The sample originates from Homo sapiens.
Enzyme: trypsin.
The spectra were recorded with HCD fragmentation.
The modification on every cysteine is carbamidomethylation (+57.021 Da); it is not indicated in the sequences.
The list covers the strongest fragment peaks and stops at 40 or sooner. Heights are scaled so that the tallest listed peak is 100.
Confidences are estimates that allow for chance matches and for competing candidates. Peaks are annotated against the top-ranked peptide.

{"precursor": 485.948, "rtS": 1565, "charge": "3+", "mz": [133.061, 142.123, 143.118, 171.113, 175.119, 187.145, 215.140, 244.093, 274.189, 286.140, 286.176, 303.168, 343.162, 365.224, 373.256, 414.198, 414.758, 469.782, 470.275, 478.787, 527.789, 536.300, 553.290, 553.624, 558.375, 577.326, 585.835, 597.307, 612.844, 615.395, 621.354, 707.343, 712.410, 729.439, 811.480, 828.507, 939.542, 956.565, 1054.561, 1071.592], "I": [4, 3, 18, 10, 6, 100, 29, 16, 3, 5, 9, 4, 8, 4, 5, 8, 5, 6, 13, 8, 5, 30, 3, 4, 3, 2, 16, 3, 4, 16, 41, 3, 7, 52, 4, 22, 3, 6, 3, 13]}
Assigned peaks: 175.119 is y1; 274.189 is y2; 373.256 is y3; 558.375 is y5; 615.395 is y6; 729.439 is y7; 365.224 is y7++; 828.507 is y8; 414.758 is y8++; 956.565 is y9; 478.787 is y9++; 1071.592 is y10; 536.300 is y10++; 585.835 is y11++; 621.354 is y12++; 215.140 is b2; 286.176 is b3; 712.410 is y7-NH3; 811.480 is y8-NH3; 939.542 is y9-NH3; 470.275 is y9-NH3++; 1054.561 is y10-NH3; 527.789 is y10-NH3++; 577.326 is y11-NH3++; 612.844 is y12-NH3++; 187.145 is a2; 143.118 is internal-AV-CO; 171.113 is internal-AV; 244.093 is internal-DQ; 286.140 is internal-AVD; 343.162 is internal-VDQ; 414.198 is internal-AVDQ
Best candidate: TLAVDQVNGGKVVR
How sure: 99%
Modified residues: none; Monoisotopic mass: 1454.8205 Da; Explained intensity: 94%; Backbone bonds with an ion: 11 of 13; From protein: Coiled-coil domain-containing protein 92 (CCDC92, Q53HC0); Position in protein: 309-322; Organism: Homo sapiens; Observed mass: 1454.822 Da; Order taken from the database: T1-L2, G10-K11